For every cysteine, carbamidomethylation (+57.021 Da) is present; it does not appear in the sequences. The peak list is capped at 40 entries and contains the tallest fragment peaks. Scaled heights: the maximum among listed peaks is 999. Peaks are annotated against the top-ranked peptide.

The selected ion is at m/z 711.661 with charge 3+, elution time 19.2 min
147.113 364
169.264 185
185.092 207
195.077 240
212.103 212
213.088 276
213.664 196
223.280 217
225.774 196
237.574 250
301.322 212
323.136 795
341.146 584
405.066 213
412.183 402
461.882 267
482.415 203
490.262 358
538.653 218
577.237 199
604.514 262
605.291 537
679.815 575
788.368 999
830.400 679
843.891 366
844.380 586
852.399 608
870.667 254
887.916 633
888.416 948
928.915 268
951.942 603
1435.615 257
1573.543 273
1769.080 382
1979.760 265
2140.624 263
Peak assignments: y1 +K = 147.113 | y5 = 490.262 | y6 +D = 605.291 | y8 +PQ = 830.400 | y14^2+ = 788.368 | y15^2+ +Q = 852.399 | y16^2+ +A = 887.916 | y17^2+ +Q = 951.942 | y15-NH3^2+ = 843.891 | b2-H2O = 213.088 | b3-H2O = 341.146 | b4-H2O = 412.183 | y16^2+ isotope = 888.416
Peptide matches:
1) ETQAQTETREEPQDQSGAK (0.90)
Modified residues: none; Molecular formula: C84H137N27O38; Monoisotopic mass: 2131.9618 Da; Matched intensity: 51%; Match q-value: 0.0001; From protein: Translocated promoter region, nuclear basket protein (TPR, A0A671VH99); Measured neutral mass: 2131.961 Da; Order not fixed by the main ion series: E1-T2, T6-E11, P12-Q13, Q15-A18

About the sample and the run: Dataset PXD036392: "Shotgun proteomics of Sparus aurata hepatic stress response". Taxonomy: Sparus aurata. Sample details: material: liver; trial: overcrowding; time: 54 days. Enzymatic digestion was performed using trypsin. These spectra were measured on Q Exactive.